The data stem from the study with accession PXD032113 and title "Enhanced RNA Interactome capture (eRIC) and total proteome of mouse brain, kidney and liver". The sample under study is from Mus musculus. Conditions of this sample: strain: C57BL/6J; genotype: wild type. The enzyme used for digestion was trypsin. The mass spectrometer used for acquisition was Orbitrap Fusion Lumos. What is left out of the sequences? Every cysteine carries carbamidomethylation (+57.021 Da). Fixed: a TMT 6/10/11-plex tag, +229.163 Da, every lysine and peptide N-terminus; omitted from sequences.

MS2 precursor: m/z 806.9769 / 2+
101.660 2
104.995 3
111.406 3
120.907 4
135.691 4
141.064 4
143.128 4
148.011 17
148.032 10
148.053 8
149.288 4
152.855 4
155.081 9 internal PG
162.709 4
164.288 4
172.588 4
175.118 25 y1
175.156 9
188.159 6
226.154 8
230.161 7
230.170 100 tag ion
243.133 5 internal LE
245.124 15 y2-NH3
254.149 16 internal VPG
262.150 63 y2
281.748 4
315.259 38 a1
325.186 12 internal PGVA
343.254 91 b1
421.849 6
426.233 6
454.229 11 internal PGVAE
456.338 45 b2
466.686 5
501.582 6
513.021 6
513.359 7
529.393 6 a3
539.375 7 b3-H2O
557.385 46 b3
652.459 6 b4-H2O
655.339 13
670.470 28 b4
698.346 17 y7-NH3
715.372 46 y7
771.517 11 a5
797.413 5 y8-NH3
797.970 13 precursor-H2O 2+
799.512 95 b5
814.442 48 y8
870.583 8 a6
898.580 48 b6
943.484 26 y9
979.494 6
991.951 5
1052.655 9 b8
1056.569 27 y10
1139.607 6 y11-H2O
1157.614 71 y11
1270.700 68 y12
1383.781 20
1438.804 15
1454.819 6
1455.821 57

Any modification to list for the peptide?
Negative.

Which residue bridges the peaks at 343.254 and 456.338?
Gap: 113.084 | Match: leucine or isoleucine (L/I) | Residue mass: 113.084

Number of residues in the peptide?
Length: 13 residues.

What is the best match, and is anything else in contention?
LLTLEVPGVAESR
Confidence in the match: very strong, 99%
Other possibilities: none

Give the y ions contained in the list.
y1, y2, y7, y8, y9, y10, y11 and y12.

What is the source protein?
Putative helicase MOV-10 (Mov10, P23249), residues 377 to 389.